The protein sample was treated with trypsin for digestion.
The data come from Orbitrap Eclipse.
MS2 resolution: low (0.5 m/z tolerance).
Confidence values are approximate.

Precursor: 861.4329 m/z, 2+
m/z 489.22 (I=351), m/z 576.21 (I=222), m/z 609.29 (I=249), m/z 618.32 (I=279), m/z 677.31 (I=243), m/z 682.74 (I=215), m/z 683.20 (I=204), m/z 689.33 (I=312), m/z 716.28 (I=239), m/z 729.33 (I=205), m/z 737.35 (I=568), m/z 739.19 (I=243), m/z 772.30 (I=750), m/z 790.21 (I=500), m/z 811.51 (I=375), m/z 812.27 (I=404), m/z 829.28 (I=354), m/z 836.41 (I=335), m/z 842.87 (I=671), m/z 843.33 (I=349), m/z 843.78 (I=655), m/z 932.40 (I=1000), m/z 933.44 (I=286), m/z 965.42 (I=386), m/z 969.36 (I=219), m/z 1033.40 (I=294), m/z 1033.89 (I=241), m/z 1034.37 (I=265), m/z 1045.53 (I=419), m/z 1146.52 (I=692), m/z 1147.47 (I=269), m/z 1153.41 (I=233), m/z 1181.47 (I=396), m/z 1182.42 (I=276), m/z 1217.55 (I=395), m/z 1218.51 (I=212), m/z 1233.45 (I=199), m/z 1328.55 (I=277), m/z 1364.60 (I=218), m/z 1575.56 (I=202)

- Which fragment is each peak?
  489.22 (y4), 576.21 (b5), 609.29 (y11²⁺), 618.32 (y5), 677.31 (b6), 682.74 (y12²⁺), 689.33 (y6), 739.19 (y13²⁺), 772.30 (b7-H2O), 790.21 (b7), 932.40 (y8), 933.44 (y8 13C), 1033.40 (b9), 1045.53 (y9), 1146.52 (y10), 1147.47 (y10 13C), 1217.55 (y11), 1218.51 (y11 13C), 1233.45 (b11), 1364.60 (y12), 1575.56 (b14)

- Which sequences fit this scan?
  1) DEIFATINEAETLQK (high, 99%)